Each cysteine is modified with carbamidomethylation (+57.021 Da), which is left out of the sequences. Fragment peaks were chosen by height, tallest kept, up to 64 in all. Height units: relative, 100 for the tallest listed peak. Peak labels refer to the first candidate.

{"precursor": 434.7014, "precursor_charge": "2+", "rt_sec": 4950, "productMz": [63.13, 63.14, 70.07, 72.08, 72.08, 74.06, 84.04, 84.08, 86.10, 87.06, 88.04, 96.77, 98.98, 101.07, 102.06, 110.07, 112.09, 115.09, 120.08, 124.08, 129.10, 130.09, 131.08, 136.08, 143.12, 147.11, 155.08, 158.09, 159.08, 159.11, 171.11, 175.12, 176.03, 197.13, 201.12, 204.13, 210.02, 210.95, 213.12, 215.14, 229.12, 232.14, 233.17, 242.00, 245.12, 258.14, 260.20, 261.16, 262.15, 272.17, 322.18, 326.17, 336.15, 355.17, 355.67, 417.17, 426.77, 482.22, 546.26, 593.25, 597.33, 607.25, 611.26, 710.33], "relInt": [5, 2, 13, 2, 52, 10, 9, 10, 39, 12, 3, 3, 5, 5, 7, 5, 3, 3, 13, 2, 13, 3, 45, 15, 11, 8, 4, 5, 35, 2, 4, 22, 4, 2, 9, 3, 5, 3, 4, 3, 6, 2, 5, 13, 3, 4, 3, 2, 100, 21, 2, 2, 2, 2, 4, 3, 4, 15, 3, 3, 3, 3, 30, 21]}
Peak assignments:
mz,ion
175.12,y1 +R
322.18,y2 +F
482.22,y3 +C
611.26,y4 +E
710.33,y5 +V
355.67,y5 2+
159.08,b2 +SA
258.14,b3 +V
158.09,y1-NH3
593.25,y4-H2O
131.08,a2
72.08,imm. V
84.04,imm. E-H2O
102.06,imm. E
112.09,imm. R-NH3
120.08,imm. F
Suggested sequence: SAVECFR (secure, 99%)
Mods: only the fixed ones
Formula: C36H57N11O12S
Theoretical neutral mass: 867.3909 Da
Error: -3.0 ppm
Explained intensity: 41%
Precursor neutral mass: 867.388 Da

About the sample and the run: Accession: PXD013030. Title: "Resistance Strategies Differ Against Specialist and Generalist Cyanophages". The sample: organism: Synechococcus; treatment: cyanophage infection. The peptides come from proteins digested with trypsin. Spectra were recorded on Q Exactive using HCD fragmentation.